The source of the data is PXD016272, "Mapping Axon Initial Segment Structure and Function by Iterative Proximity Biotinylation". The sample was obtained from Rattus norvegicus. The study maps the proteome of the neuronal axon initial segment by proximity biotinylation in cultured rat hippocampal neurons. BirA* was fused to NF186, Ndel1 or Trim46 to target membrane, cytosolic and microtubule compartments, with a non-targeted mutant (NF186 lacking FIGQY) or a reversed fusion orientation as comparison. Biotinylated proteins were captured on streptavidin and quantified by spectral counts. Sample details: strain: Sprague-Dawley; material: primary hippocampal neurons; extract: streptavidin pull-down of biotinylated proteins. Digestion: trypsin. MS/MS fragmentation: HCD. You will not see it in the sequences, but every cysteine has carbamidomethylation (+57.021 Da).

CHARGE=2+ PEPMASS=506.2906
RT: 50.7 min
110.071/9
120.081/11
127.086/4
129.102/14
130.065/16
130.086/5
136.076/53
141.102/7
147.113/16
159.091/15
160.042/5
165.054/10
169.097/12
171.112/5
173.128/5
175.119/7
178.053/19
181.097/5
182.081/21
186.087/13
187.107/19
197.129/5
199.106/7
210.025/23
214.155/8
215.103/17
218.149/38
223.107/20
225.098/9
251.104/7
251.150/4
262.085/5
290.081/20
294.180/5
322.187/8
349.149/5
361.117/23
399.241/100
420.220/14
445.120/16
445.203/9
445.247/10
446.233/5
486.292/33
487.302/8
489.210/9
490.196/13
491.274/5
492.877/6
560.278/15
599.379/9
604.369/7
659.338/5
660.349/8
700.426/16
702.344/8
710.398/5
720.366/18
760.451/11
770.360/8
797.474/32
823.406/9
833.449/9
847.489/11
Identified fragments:
y1-18	129.102
y1-17	130.086
y1	147.113
a2	187.107
b2	215.103
y7^2	399.241
y4	486.292
y5	599.379
y6	700.426
y7	797.474
Leading candidate: VDPTIPLEK 99%
Modifications: none
Elemental formula: C46H78N10O15
Calculated monoisotopic mass: 1010.5648 Da
Precursor mass error: +1.8 ppm
Matched intensity: 30%
Backbone bonds with an ion: 5 of 8
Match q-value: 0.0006
Protein: SH2 domain containing adaptor protein B (Shb, D3ZN31)
Residues: 391-399
Species: Rattus norvegicus
Measured neutral mass: 1010.567 Da
Residues whose order the peaks leave open: V1-D2, P6-E8